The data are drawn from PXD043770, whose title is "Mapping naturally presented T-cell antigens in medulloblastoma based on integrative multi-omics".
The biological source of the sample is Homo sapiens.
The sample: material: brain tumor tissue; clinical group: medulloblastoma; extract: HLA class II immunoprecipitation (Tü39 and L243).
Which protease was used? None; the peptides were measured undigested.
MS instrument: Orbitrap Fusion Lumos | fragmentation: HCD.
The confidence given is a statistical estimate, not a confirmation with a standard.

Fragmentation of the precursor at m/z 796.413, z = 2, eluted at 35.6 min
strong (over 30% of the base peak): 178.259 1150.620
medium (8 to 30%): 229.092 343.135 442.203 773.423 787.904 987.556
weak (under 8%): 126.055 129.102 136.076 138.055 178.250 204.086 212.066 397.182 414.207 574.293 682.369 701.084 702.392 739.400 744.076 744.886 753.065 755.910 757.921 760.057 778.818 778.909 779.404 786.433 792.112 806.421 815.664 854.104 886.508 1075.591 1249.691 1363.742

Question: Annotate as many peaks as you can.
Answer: 574.293 y5, 702.392 y6, 773.423 y7, 886.508 y8, 987.556 y9, 1150.620 y10, 1249.691 y11, 1363.742 y12, 682.369 y12 2+, 229.092 b2, 343.135 b3, 442.203 b4, 212.066 b2-NH3, 414.207 a4, 787.904 precursor-NH3 2+, 136.076 Imm-Y

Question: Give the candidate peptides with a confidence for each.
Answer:
1. NNNVYTIAKRNVEG | 99%

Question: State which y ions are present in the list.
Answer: y5, y6, y7, y8, y9, y10, y11 and y12.

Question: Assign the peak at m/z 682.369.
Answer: The annotation at m/z 682.369 is y12 2+, which stands for the last 12 residues (NVYTIAKRNVEG), charge 2+.